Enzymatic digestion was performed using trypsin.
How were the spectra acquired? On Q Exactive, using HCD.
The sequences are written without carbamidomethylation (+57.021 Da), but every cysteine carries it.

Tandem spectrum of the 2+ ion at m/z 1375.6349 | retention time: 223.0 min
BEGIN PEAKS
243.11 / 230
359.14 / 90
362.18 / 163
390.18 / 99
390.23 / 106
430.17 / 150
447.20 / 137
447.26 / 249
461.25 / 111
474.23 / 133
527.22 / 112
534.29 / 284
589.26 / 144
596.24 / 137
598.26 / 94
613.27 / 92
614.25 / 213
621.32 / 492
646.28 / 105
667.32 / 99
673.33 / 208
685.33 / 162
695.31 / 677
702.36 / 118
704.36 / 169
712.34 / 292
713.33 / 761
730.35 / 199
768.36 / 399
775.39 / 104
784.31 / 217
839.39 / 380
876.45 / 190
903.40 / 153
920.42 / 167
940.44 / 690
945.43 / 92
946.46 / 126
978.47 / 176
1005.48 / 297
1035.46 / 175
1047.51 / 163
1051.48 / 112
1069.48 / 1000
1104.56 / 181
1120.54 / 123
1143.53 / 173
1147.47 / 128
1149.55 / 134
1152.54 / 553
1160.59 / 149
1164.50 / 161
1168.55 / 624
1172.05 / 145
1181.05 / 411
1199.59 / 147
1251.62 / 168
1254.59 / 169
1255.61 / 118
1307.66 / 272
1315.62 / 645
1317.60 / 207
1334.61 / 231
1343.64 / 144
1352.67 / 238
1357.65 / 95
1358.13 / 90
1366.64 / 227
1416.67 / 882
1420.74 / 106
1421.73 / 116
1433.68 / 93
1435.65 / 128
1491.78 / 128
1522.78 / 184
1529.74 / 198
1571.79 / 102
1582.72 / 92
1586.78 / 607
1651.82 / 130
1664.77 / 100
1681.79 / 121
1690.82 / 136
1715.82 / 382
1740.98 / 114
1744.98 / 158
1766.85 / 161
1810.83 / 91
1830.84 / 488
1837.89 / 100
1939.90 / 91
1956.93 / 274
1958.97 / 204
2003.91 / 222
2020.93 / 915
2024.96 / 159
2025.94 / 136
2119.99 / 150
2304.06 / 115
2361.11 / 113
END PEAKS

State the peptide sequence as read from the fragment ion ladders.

The precursor has m/z 1375.6349 and charge 2+, which gives a neutral mass of 2749.255 Da.

In the y series, reading runs from the C-terminus and begins at water plus a proton (19.018):
y ion 390.23: +371.21 = an open gap
y ion 447.26: +57.03 = G
y ion 534.29: +87.03 = S
y ion 621.32: +87.03 = S
y ion 768.36: +147.04 = M(+15.99)
y ion 839.39: +71.03 = A
y ion 940.44: +101.05 = T
y ion 1069.48: +129.04 = E
y ion 1168.55: +99.07 = V
y ion 1315.62: +147.07 = F
y ion 1416.67: +101.05 = T
y ion 1529.74: +113.07 = L/I
y ion 1586.78: +57.04 = G
y ion 1715.82: +129.04 = E
y ion 1830.84: +115.02 = D
y ion 2020.93: +190.09 = W(+3.99)
y ion 2119.99: +99.06 = V
y ion 2304.06: +184.07 = tentatively P + S, order unknown
Intact peptide (MH+) less the final y ion: 446.20 = an open gap

b series, reading in from the N-terminus, initial value a proton (1.007):
b ion 243.11: +242.10 = tentatively N + Q, order unknown
b ion 390.18: +147.07 = F
b ion 447.20: +57.02 = G
b ion 730.35: +283.15 = tentatively P + W, order unknown
b ion 920.42: +190.07 = W(+3.99)
b ion 1035.46: +115.04 = D
b ion 1164.50: +129.04 = E
b ion 1334.61: +170.11 = tentatively A + V, or G + L/I, order unknown
b ion 1435.65: +101.04 = T
b ion 1582.72: +147.07 = F
b ion 1681.79: +99.07 = V
b ion 1810.83: +129.04 = E

Reading, N- to C-terminus: [gap 242.10]FG[gap 184.07]VW(kyn)DEGLTFVETAM(ox)SSG[gap 371.21] (unresolved stretches are given as masses). Read L as L or I.

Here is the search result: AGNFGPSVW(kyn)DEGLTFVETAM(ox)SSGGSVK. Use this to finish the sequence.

242.10: AGN, 242.102 by calculation
184.07: PS, 184.085 by calculation
371.21: GSVK, 371.217 by calculation
Calculated mass 2749.254 Da; observed 2749.255 Da.

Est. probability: 90%
Annotation: b(3)+ 243.11, a(4)+ 362.18, b(4)+ 390.18, y(4)+ 390.23, b(5)-NH3+ 430.17, b(5)+ 447.20, y(5)+ 447.26, internal PSVW(kyn) 474.23, b(6)-NH3+ 527.22, y(6)+ 534.29, b(7)-H2O+ 613.27, b(7)-NH3+ 614.25, y(7)+ 621.32, a(8)+ 702.36, y(8)-CH4SO+ 704.36, b(8)-H2O+ 712.34, b(8)-NH3+ 713.33, b(8)+ 730.35, y(8)+ 768.36, y(9)-CH4SO+ 775.39, y(9)+ 839.39, y(10)-CH4SO+ 876.45, b(9)-NH3+ 903.40, b(9)+ 920.42, y(10)+ 940.44, y(11)-CH4SO+ 1005.48, b(10)+ 1035.46, y(11)-H2O+ 1051.48, y(11)+ 1069.48, y(12)-CH4SO+ 1104.56, y(22)-CH4SO++ 1120.54, y(22)-H2O++ 1143.53, b(11)-NH3+ 1147.47, y(22)++ 1152.54, b(11)+ 1164.50, y(12)+ 1168.55, y(23)-H2O++ 1172.05, y(23)++ 1181.05, y(13)-CH4SO+ 1251.62, y(24)++ 1254.59, y(13)+ 1315.62, b(13)+ 1334.61, precursor-CH4SO++ 1343.64, y(14)-CH4SO+ 1352.67, precursor-H2O++ 1366.64, y(14)+ 1416.67, b(14)+ 1435.65, y(16)-CH4SO+ 1522.78, y(15)+ 1529.74, b(15)+ 1582.72, y(16)+ 1586.78, y(17)-CH4SO+ 1651.82, b(16)-NH3+ 1664.77, b(16)+ 1681.79, y(17)+ 1715.82, y(18)-CH4SO+ 1766.85, b(17)+ 1810.83, y(18)+ 1830.84, y(19)-CH4SO+ 1956.93, y(19)-NH3+ 2003.91, y(19)+ 2020.93, y(20)+ 2119.99, y(22)+ 2304.06, y(23)+ 2361.11